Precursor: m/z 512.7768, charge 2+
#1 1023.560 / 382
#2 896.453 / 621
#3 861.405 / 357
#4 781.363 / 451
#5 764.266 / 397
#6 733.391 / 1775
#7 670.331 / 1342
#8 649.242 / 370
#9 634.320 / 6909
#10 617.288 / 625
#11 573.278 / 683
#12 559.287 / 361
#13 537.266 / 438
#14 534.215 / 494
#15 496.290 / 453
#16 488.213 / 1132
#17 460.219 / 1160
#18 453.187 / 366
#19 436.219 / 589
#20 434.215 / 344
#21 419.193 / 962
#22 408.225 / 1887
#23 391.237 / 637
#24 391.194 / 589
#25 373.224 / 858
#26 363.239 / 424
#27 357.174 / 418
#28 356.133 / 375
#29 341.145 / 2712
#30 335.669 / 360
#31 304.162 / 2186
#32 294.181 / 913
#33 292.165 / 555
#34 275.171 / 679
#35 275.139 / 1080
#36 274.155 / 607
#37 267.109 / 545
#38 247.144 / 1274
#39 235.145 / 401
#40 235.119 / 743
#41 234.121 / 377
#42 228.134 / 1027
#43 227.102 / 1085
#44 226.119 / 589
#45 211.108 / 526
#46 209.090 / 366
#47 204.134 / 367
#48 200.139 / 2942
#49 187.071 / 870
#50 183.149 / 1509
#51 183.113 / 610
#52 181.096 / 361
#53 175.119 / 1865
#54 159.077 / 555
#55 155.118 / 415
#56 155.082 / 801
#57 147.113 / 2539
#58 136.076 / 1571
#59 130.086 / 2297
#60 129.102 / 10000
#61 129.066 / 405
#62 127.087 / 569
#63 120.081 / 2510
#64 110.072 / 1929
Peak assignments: 147.113 -> y1+ +K | 294.181 -> y2+ +F | 408.225 -> y3+ +N | 537.266 -> y4+ +E | 634.320 -> y5+ +P | 733.391 -> y6+ +V | 896.453 -> y7+ +Y | 292.165 -> b2+ +KY | 391.237 -> b3+ +V | 129.102 -> y1-H2O+ | 130.086 -> y1-NH3+ | 391.194 -> y3-NH3+ | 617.288 -> y5-NH3+ | 274.155 -> b2-H2O+ | 275.139 -> b2-NH3+ | 373.224 -> b3-H2O+ | 363.239 -> a3+ | 341.145 -> PEN internal | 488.213 -> PENF internal | 120.081 -> immonium F | 136.076 -> immonium Y
Candidates, best first:
1. KYVPENFK (almost certain)
Calculated mass: 1023.5389 Da
Precursor error: +0.1 ppm
Explained intensity: 55%

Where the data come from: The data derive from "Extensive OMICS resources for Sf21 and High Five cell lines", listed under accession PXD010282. Organisms in this study: Spodoptera frugiperda and Trichoplusia ni. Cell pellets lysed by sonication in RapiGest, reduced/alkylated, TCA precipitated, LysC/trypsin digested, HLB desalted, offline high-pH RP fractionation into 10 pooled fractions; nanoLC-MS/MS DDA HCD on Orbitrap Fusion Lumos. Experimental condition: strain: Sf21; material: cells; extract: tryptic peptides, high pH reversed-phase prefractionated; method: MaxQuant Andromeda peak list, HCD FTMS. The protease used was trypsin. Fragments with a clear isotope pattern were recalculated as singly charged ions.